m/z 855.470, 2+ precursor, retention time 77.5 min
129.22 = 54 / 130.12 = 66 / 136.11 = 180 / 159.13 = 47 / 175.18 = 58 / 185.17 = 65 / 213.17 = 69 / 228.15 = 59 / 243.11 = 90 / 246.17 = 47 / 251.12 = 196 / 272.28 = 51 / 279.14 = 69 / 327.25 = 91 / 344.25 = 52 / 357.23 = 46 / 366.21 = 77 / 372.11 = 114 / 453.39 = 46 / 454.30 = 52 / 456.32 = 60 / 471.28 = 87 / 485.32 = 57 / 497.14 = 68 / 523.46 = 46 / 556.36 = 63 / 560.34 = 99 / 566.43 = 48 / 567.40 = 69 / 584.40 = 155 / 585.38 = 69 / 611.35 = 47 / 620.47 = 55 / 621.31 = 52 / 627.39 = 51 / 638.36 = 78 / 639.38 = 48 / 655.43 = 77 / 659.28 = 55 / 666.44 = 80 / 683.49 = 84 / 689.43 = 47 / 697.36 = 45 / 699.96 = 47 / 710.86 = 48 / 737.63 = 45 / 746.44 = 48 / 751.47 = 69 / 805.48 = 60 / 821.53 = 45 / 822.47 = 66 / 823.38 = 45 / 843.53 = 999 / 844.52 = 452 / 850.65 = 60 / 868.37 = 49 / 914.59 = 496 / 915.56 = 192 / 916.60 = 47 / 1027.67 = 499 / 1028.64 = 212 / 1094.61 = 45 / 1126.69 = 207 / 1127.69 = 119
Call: VLNQEVLAPGAAFQPR [0.98]
PTMs: none
Order taken from the database: V1-L2, Q4-E5, A11-Q14
Ions assigned: 175.18 -> y1, 185.17 -> a2, 213.17 -> b2, 272.28 -> y2, 327.25 -> b3, 556.36 -> a5, 566.43 -> b5-H2O, 567.40 -> b5-NH3, 584.40 -> b5, 585.38 -> b5 isotope, 655.43 -> a6, 666.44 -> b6-NH3, 683.49 -> b6, 689.43 -> y6, 746.44 -> y7, 843.53 -> y8, 844.52 -> y8 isotope, 914.59 -> y9, 915.56 -> y9 isotope, 1027.67 -> y10, 1028.64 -> y10 isotope, 1126.69 -> y11, 1127.69 -> y11 isotope

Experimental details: The protease here was trypsin. Tandem mass spectra were obtained on Orbitrap Fusion by means of HCD fragmentation. Fragment masses are of low resolution, good to about 0.5 m/z.